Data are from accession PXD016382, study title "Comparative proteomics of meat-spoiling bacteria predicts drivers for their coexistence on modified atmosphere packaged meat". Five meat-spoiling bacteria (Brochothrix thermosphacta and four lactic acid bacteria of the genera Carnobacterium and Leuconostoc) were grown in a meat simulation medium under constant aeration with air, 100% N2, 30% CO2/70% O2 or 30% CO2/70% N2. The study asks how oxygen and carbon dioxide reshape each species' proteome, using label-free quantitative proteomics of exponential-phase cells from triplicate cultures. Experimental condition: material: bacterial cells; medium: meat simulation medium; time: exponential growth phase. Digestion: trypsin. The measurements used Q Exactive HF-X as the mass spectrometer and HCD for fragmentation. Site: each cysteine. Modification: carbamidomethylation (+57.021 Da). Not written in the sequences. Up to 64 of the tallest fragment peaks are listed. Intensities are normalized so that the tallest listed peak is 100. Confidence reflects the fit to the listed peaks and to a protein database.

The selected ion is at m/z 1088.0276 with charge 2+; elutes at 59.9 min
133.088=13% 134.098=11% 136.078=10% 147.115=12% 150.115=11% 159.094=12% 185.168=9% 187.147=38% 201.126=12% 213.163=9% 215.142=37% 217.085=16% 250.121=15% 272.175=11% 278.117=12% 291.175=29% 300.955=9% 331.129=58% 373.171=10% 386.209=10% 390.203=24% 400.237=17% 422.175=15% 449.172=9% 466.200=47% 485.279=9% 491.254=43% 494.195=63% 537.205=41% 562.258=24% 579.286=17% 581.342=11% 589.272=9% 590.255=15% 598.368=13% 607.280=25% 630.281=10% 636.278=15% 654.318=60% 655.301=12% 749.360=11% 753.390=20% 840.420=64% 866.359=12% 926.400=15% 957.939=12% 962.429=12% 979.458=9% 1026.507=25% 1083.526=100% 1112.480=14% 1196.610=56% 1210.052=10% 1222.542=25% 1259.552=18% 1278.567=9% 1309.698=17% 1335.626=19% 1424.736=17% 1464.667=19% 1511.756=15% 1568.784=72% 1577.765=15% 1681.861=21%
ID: TDNYLGSDILGWSVYTNEK, probability 99%
Calculated monoisotopic mass: 2174.0168 Da
Mass error: +11.0 ppm
Bond coverage: 16 of 18
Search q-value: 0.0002
Species: Brochothrix thermosphacta
Precursor neutral mass: 2174.041 Da
Order taken from the database: T1-D2, N17-E18
Matched peaks:
133.088=13%[n/a] 134.098=11%[n/a] 136.078=10%[immonium Y] 147.115=12%[y1] 150.115=11%[n/a] 159.094=12%[immonium W] 185.168=9%[n/a] 187.147=38%[n/a] 201.126=12%[n/a] 213.163=9%[n/a] 215.142=37%[n/a] 217.085=16%[b2] 250.121=15%[int. NY-CO] 272.175=11%[n/a] 278.117=12%[int. NY] 291.175=29%[n/a] 300.955=9%[n/a] 331.129=58%[b3] 373.171=10%[n/a] 386.209=10%[n/a] 390.203=24%[y3] 400.237=17%[n/a] 422.175=15%[n/a] 449.172=9%[n/a] 466.200=47%[a4] 485.279=9%[n/a] 491.254=43%[y4] 494.195=63%[b4] 537.205=41%[n/a] 562.258=24%[n/a] 579.286=17%[a5] 581.342=11%[n/a] 589.272=9%[b5-H2O] 590.255=15%[b5-NH3] 598.368=13%[n/a] 607.280=25%[b5] 630.281=10%[n/a] 636.278=15%[n/a] 654.318=60%[y5] 655.301=12%[n/a] 749.360=11%[n/a] 753.390=20%[y6] 840.420=64%[y7] 866.359=12%[b8] 926.400=15%[n/a] 957.939=12%[n/a] 962.429=12%[b9-NH3] 979.458=9%[b9] 1026.507=25%[y8] 1083.526=100%[y9] 1112.480=14%[n/a] 1196.610=56%[y10] 1210.052=10%[n/a] 1222.542=25%[n/a] 1259.552=18%[n/a] 1278.567=9%[n/a] 1309.698=17%[y11] 1335.626=19%[b12] 1424.736=17%[y12] 1464.667=19%[n/a] 1511.756=15%[y13] 1568.784=72%[y14] 1577.765=15%[n/a] 1681.861=21%[y15]